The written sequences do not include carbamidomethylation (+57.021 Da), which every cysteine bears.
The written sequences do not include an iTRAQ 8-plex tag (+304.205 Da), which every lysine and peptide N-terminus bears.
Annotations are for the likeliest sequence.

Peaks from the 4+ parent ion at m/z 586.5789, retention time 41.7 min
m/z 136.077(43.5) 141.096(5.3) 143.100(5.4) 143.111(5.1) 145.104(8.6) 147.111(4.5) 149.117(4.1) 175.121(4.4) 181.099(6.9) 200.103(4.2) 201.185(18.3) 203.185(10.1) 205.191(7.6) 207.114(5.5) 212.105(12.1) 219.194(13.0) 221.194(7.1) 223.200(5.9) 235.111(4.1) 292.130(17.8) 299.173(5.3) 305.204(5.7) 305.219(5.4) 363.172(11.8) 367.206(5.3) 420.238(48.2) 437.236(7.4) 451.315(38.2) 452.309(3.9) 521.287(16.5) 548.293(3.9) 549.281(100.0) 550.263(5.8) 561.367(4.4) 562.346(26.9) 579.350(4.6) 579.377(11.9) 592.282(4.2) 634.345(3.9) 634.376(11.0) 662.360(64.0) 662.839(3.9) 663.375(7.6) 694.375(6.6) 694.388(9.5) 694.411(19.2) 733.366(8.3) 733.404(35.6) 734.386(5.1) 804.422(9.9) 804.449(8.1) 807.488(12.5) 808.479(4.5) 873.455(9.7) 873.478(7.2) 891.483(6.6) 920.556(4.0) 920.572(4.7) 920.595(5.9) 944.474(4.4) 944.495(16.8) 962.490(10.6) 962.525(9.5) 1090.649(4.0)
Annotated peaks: 451.315 [y1], 579.377 [y2], 694.411 [y3], 807.488 [y4], 920.572 [y5], 420.238 [b1], 549.281 [b2], 662.360 [b3], 733.404 [b4], 804.449 [b5], 891.483 [b6], 962.525 [b7], 561.367 [y2-H2O], 562.346 [y2-NH3], 873.455 [b6-H2O], 944.495 [b7-H2O], 521.287 [a2], 634.376 [a3], 200.103 [internal QA], 292.130 [internal YQ], 299.173 [internal QAV], 136.077 [imm Y]
Possible identities:
1. DEIAASAYQAVILDQK (firm)
Molecular formula: C90[13C]14H171N25[15N]2O33
Calculated mass: 2342.2943 Da
Mass error: -3.3 ppm
Intensity explained: 65%
From protein: Villin-1 (VIL1, A0ABI7YPH3)
Protein positions: 454-469
Organism: Felis catus
Precursor neutral mass: 2342.286 Da

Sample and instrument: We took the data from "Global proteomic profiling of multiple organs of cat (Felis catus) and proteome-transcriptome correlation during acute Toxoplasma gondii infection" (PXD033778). The material is from Felis catus. Recorded for this sample: time: 7 days post-infection. Proteins were subjected to digestion with trypsin. These spectra were measured on TripleTOF 5600.